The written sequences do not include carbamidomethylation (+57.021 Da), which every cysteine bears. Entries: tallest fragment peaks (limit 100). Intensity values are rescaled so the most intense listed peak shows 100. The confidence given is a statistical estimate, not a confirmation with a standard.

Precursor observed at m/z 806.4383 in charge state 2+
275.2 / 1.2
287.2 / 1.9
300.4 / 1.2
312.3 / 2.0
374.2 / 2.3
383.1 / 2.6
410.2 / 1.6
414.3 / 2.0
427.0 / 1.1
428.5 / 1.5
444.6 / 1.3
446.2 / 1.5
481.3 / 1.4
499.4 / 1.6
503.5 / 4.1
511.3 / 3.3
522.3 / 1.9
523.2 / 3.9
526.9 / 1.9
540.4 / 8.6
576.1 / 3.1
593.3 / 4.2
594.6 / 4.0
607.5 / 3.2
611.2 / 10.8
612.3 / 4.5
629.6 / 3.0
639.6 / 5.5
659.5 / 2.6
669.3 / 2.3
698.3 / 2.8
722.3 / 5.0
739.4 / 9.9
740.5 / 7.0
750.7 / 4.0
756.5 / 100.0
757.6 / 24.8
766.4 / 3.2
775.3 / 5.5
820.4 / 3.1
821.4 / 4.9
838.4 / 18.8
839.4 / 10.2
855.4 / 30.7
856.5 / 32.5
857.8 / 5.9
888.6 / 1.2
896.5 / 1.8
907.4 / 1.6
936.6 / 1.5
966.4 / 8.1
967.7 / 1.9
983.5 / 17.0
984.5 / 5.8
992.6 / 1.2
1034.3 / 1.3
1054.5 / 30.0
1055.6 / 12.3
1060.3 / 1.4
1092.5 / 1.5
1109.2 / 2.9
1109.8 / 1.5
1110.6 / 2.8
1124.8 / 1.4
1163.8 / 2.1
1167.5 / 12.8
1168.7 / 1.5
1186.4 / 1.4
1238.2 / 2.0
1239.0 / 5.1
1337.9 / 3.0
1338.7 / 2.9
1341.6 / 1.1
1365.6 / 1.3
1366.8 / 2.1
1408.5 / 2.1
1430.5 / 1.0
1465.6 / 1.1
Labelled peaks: 756.5 = y8, 856.5 = b9, 855.4 = y9, 1054.5 = y11, 757.6 = y8+i, 838.4 = b9-H2O or y9-NH3, 983.5 = y10, 1167.5 = y12, 1055.6 = y11+i, 611.2 = b7-H2O, 739.4 = b8-H2O or y8-NH3, 540.4 = b6-H2O, 966.4 = y10-NH3, 984.5 = y10+i, 503.5 = y5, 1337.9 = b14, 629.6 = b7, 1338.7 = b14+i, 659.5 = y7, 374.2 = y4
Peptide call: TGTGQLAQVPGVEVAGK
P(correct): 0.99
Could also be: none close
Calculated mass: 1610.8628 Da
Precursor error: -0.5 ppm
Share of listed intensity explained: 69%
Bond coverage: 9 of 16
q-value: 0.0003
Protein: Penicillin-binding protein 1A/1B (ponA, P39793)
Location: 557-573
Species: Bacillus subtilis
Neutral mass: 1610.862 Da
Order not fixed by the main ion series: T1-Q5, G11-V12, A15-K17

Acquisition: The specimen is from Bacillus subtilis subsp. subtilis str. 168. FLAG-tagged protein pulled down with anti-FLAG M2 beads from LB-grown cells, SDS-PAGE, in-gel trypsin digestion, C18 cleanup; Easy-nLC 1200, 50 cm C18 column, 60 min gradient, Q Exactive Plus, HCD, label-free. Recorded for this sample: strain: 168; material: cells; medium: LB; extract: anti-FLAG affinity pull-down, in-gel tryptic digest. Digestion protease: trypsin. Source instrument: Q Exactive Plus. Expect fragment mass errors of up to 0.5 m/z.